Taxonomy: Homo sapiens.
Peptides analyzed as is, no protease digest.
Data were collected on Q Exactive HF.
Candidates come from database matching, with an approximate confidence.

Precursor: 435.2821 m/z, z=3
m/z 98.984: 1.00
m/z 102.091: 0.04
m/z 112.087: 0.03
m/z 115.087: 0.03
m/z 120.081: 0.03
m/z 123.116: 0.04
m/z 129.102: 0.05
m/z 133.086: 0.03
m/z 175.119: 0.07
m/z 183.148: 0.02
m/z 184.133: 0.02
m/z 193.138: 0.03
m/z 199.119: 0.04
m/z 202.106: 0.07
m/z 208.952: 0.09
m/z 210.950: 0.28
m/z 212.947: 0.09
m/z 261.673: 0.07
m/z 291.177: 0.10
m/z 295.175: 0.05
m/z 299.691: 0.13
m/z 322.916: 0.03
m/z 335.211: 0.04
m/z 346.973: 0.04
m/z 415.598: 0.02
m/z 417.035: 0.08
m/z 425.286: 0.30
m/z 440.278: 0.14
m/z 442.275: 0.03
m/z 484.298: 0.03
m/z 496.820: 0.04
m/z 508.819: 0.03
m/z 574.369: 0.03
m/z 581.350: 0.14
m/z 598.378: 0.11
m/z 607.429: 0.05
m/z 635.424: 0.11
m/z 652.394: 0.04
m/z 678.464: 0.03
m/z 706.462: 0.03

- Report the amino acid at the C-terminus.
  Arginine, i.e. R.

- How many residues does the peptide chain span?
  11 residues in total.

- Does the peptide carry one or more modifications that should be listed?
  Yes, report acetylation on the N-terminus.

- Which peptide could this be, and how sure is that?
  [Acetyl]-RLLPLAPGRLR
Reliability: 0.99

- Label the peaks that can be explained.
  112.087,immonium R-NH3
175.119,y1+
199.119,b1+
261.673,b4++
291.177,y5-NH3++
295.175,b2-NH3+
299.691,y5++
335.211,y6++
425.286,b3+
440.278,y8++
484.298,y4-NH3+
496.820,y9++
508.819,b9++
581.350,y5-NH3+
598.378,y5+
607.429,a5+
635.424,b5+
652.394,y6-NH3+
678.464,a6+
706.462,b6+

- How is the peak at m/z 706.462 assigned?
  That peak, m/z 706.462, is b6+: the first 6 residues (RLLPLA), charge 1+.

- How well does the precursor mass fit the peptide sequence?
  theoretical_mz=435.2822; error=-0.3 ppm.

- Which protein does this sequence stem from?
  N-acetylglucosamine-6-sulfatase (GNS, P15586), residues 2 to 12.

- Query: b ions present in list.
  b1, b3, b4, b5, b6 and b9.